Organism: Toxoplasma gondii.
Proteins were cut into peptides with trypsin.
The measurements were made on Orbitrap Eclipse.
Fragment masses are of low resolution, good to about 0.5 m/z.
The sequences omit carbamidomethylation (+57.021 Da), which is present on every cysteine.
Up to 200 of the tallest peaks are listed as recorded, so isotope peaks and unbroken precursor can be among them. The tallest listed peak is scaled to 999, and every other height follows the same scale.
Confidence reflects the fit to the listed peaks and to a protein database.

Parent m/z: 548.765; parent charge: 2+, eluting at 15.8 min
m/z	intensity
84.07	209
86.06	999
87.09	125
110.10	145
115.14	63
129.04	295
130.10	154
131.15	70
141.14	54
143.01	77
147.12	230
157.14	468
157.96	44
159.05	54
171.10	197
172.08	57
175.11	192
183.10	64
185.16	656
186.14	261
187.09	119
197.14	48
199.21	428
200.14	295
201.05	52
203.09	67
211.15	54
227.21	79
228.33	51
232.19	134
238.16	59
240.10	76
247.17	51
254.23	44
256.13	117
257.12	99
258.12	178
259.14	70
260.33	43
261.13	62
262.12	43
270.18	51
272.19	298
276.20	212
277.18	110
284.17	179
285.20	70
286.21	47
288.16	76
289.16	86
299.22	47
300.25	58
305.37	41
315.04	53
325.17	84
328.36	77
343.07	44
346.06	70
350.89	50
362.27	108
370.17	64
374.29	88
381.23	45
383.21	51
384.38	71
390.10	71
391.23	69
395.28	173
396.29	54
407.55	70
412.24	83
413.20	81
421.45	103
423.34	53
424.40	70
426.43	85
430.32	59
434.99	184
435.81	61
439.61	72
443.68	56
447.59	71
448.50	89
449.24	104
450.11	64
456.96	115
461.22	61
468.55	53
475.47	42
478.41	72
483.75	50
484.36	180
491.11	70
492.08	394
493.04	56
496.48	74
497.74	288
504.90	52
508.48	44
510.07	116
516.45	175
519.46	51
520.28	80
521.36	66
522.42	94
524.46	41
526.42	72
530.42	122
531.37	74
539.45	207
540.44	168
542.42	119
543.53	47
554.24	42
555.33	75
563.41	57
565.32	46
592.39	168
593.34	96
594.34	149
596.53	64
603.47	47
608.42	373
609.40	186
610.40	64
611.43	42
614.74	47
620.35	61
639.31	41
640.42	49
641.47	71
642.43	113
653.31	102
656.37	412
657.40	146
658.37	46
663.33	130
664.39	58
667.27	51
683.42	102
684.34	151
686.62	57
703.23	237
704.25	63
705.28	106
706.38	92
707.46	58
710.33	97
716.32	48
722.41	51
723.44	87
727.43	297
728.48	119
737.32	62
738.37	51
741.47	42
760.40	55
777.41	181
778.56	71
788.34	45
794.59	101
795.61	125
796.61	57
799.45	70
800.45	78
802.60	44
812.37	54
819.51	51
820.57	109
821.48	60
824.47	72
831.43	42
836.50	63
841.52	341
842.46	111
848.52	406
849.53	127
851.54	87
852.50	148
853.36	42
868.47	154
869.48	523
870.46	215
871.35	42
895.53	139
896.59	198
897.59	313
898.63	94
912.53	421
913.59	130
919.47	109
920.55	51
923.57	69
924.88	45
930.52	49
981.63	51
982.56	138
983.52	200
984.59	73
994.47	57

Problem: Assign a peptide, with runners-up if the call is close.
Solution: LAANANM[Oxidation]YGR
P(correct): 99%

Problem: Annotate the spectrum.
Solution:
a2	157.14
y1	175.11
b2	185.16
y2	232.19
b3	256.13
y3	395.28
y3 M+1	396.29
y7++	421.45
b5-H2O	423.34
y8++	456.96
y4	542.42
y4 M+1	543.53
b6	555.33
y5-NH3	639.31
y5	656.37
y5 M+1	657.40
y6-NH3	710.33
y6	727.43
y6 M+1	728.48
y7	841.52
y7 M+1	842.46
y8	912.53
y8 M+1	913.59
y9	983.52
y9 M+1	984.59

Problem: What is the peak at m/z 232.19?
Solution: Peak m/z 232.19 -> y2: the last 2 residues (GR), charge 1+.

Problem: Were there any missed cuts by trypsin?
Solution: Zero.

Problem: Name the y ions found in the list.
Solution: y1, y2, y3, y4, y5, y6, y7, y8 and y9.